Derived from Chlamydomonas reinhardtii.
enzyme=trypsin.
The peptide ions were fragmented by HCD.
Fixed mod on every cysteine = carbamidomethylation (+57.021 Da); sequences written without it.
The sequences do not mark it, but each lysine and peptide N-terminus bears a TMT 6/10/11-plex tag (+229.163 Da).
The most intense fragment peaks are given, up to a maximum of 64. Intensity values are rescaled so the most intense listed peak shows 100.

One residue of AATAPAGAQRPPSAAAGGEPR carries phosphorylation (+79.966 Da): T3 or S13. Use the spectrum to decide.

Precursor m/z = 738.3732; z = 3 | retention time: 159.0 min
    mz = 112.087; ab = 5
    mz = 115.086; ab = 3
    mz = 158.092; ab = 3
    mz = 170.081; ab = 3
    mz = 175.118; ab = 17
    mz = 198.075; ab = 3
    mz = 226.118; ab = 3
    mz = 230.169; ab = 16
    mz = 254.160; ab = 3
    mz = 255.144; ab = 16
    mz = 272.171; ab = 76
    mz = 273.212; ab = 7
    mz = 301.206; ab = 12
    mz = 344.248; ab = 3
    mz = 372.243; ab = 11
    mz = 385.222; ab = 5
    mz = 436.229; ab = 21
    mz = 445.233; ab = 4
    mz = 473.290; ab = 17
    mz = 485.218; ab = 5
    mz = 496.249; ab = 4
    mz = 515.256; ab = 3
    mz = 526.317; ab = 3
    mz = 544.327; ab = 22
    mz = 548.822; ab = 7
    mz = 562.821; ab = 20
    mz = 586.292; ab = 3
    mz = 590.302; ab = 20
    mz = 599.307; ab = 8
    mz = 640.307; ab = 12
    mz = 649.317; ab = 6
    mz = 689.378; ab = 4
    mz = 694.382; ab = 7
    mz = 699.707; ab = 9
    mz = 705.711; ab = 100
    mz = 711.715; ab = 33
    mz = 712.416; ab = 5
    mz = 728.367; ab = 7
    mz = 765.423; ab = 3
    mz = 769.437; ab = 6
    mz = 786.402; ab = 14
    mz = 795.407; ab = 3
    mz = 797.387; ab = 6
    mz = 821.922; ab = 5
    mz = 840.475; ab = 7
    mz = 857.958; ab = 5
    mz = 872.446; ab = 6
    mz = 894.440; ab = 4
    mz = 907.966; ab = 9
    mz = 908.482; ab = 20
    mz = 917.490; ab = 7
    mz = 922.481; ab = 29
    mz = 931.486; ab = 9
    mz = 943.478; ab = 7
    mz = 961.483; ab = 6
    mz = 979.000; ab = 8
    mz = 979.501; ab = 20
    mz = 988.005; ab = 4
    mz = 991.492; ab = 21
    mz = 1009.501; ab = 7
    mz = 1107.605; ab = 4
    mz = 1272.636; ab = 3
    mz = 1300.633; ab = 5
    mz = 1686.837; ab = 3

Take b3+ at 473.290, b4+ at 544.327 and b10++ at 562.821: this evidence fits S13 and not T3. It is on S13, making the peptide AATAPAGAQRPPS[+79.9663]AAAGGEPR.

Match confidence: high, 99%
Peak assignments:
175.118 → y1+ +R
272.171 → y2+ +P
515.256 → y5+ +GGE
586.292 → y6+ +A
728.367 → y8+ +AA
301.206 → b1+ +A
372.243 → b2+ +A
473.290 → b3+ +T
544.327 → b4+ +A
712.416 → b6+ +PA
769.437 → b7+ +G
840.475 → b8+ +A
562.821 → b10++ +QR
158.092 → y1-NH3+
254.160 → y2-H2O+
255.144 → y2-NH3+
640.307 → y7-NH3+
797.387 → y9-H3PO4+
894.440 → y10-H3PO4+
991.492 → y11-H3PO4+
496.249 → y11-H3PO4++
786.402 → y17-H3PO4++
821.922 → y18-H3PO4++
872.446 → y19-H3PO4++
907.966 → y20-H3PO4++
526.317 → b4-H2O+
1107.605 → b10-NH3+
694.382 → b13-H3PO4++
765.423 → b15-H3PO4++
857.958 → b18-H3PO4++
922.481 → b19-H3PO4++
273.212 → a1+
344.248 → a2+
705.711 → prec-H3PO4+++
226.118 → int(PAG)
112.087 → imm(R-NH3)
230.169 → cleaved tag